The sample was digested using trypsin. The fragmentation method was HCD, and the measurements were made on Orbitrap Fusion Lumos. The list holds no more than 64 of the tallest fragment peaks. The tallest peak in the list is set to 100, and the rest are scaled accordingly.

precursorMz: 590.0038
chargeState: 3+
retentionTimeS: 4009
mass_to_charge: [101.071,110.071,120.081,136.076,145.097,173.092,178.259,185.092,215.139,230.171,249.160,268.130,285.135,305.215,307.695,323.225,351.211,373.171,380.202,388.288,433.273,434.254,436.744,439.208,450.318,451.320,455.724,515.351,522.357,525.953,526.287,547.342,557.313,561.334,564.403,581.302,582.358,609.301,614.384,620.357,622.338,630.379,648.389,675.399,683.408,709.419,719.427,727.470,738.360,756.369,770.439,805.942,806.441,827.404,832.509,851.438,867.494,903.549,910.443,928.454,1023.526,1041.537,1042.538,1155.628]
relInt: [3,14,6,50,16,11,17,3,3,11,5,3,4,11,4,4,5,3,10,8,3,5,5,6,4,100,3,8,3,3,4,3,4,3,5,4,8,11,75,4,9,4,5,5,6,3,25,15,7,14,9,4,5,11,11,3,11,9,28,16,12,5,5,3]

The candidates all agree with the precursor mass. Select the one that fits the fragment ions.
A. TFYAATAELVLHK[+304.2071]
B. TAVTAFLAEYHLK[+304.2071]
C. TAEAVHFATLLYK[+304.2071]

Option C. b and y ions that find a matching peak: 1 for A, 3 for B and 11 for C.

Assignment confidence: 99%
What each peak is: [(110.071, "immonium H"), (120.081, "immonium F"), (136.076, "immonium Y"), (145.097, "a2"), (173.092, "b2"), (215.139, "int TL"), (285.135, "int HF"), (305.215, "cleaved tag"), (307.695, "y2^2"), (373.171, "b4"), (451.320, "y1"), (455.724, "b9-18^2"), (581.302, "a6"), (609.301, "b6"), (614.384, "y2"), (727.470, "y3"), (738.360, "b7-18"), (756.369, "b7"), (827.404, "b8"), (910.443, "b9-18"), (928.454, "b9"), (1023.526, "b10-18"), (1041.537, "b10"), (1042.538, "b10+i")]